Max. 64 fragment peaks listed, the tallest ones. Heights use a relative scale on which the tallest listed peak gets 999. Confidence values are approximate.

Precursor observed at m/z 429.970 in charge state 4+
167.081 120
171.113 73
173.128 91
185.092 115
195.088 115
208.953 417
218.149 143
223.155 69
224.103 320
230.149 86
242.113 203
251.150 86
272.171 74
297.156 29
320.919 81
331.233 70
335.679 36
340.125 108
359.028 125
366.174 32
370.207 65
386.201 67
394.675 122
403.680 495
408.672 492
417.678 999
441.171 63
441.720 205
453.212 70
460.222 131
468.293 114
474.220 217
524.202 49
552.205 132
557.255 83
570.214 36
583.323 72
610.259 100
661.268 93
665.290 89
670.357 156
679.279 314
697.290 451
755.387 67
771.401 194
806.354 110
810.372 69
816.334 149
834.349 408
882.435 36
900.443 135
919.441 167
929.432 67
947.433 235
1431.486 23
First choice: VKSATC(cam)GLETSDHIAK (probable, 90%)
Modified residues: carbamidomethylation on C6
Calculated monoisotopic mass: 1715.8512 Da
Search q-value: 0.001
Neutral mass: 1715.851 Da
Assignments: y2 at 218.149 | y3 at 331.233 | y4 at 468.293 | y5 at 583.323 | y6 at 670.357 | y6++ at 335.679 | y7 at 771.401 | y7++ at 386.201 | y8 at 900.443 | y8-H2O at 882.435 | y8-H2O++ at 441.720 | b9-NH3 at 929.432

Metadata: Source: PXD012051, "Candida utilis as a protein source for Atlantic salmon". This one is from Salmo salar. Atlantic salmon were fed a fishmeal control diet or diets with soybean meal and/or Candida utilis yeast to study distal intestine responses and plasma proteome changes. Plasma from four fish per diet (fishmeal, soybean meal, soybean meal plus 200 g/kg C. utilis, fishmeal plus 200 g/kg C. utilis) was sampled after 30 days of feeding and analysed by label-free proteomics. The enzyme used for digestion was trypsin. Mass spectrometer used: Q Exactive.